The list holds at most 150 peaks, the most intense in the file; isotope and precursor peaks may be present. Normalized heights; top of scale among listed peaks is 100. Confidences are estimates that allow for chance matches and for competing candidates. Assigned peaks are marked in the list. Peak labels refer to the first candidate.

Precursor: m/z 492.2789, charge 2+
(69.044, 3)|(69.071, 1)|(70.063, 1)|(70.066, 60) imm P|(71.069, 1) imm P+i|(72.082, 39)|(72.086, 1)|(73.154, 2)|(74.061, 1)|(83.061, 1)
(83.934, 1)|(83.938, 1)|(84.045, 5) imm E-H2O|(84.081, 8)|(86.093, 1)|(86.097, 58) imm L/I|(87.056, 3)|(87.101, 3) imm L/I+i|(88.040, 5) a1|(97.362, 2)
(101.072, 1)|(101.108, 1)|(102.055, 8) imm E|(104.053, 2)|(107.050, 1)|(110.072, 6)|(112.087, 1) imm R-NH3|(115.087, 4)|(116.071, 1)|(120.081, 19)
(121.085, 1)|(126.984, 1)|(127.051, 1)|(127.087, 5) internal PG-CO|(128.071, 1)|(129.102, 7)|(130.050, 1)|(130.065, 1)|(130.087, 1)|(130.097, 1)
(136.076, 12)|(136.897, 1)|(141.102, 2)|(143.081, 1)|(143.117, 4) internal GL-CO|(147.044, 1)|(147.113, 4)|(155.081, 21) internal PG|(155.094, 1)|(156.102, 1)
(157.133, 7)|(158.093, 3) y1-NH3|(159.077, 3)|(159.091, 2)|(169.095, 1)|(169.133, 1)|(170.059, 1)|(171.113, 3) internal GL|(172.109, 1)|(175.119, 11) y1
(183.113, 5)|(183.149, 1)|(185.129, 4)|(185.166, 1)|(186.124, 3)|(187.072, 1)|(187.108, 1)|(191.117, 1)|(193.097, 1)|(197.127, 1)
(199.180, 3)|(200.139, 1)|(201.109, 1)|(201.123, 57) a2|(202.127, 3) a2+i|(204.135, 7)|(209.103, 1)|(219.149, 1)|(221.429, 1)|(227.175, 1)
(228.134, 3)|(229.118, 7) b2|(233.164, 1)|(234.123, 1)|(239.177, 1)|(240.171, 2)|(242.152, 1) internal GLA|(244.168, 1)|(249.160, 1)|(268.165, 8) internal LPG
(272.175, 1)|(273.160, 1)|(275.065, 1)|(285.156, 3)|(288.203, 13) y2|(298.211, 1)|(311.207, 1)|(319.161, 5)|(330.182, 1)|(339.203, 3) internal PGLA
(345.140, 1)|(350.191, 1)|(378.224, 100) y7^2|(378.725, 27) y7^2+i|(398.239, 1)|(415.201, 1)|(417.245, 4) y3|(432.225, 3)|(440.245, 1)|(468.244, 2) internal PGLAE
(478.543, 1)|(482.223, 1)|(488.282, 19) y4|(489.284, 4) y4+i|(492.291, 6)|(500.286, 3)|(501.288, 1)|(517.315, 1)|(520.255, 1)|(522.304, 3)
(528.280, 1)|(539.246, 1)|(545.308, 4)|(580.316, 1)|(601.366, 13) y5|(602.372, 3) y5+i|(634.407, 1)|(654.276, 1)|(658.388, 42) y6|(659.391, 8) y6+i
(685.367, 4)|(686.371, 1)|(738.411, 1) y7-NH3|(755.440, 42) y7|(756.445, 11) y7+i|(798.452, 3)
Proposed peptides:
- DLPGLAELR	very high
Formula: C43H74N12O14
Matched intensity: 69%
Cleavages seen: 7 of 8
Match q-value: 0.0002
Observed mass: 982.543 Da
Probable second peptide in the scan: ALLYYALR (2+, m/z 491.79): b2 185.13, b3 298.21, y4 522.30, y5 685.37, y6 798.45

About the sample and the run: Taxon: Paracoccus denitrificans SD1. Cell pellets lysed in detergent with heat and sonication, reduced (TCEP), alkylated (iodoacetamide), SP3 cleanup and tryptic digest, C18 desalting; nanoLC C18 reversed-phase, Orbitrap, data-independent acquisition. Experimental condition: material: cells. Protease: trypsin. The instrument was Orbitrap Exploris 480, and the fragmentation method was HCD.